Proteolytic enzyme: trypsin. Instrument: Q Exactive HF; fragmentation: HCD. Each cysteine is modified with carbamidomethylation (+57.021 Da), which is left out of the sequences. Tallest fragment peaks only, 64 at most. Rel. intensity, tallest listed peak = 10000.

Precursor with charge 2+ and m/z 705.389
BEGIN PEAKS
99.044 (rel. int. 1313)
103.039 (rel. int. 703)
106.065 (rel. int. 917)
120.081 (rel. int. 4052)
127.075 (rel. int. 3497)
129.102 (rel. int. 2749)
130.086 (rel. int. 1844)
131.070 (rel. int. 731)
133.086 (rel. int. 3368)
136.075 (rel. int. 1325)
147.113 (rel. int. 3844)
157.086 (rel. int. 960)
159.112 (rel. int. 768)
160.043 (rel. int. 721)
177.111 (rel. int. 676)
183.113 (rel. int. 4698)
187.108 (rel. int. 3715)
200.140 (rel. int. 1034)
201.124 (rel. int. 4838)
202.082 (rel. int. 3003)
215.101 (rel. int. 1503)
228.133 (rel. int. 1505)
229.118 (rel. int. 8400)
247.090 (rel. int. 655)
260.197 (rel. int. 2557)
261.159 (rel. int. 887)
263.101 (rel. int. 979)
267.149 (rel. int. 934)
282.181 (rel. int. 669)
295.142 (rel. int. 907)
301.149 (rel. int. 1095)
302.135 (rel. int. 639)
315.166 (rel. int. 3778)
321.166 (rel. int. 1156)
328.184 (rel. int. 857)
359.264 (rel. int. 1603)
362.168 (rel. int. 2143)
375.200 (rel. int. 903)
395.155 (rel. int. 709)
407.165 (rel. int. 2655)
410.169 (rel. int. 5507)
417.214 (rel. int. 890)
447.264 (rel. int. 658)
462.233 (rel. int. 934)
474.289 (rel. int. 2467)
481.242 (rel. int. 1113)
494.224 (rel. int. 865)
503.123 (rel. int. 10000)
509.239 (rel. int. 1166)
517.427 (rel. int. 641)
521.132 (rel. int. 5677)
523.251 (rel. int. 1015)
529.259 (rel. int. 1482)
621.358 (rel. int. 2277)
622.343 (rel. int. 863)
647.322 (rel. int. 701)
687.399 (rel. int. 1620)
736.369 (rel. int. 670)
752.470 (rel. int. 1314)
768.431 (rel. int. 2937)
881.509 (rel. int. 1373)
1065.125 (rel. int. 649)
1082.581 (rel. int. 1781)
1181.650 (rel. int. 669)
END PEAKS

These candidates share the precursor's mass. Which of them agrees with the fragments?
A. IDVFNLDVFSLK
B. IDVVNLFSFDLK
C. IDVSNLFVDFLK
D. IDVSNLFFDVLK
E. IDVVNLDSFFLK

D, namely IDVSNLFFDVLK.

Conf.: confident
Ions assigned: y1 = 147.113, y2 = 260.197, y3 = 359.264, y4 = 474.289, y5 = 621.358, y6 = 768.431, y7 = 881.509, y9 = 1082.581, y10 = 1181.650, b2 = 229.118, b3 = 328.184, b5 = 529.259, y1-H2O = 129.102, y1-NH3 = 130.086, a2 = 201.124, int VSN = 301.149, int DVS = 302.135, int SNL = 315.166, int FDV = 362.168, int NLF = 375.200, int FFD = 410.169, int SNLF = 462.233, int FFDV = 509.239, int LFFD = 523.251, Imm-F = 120.081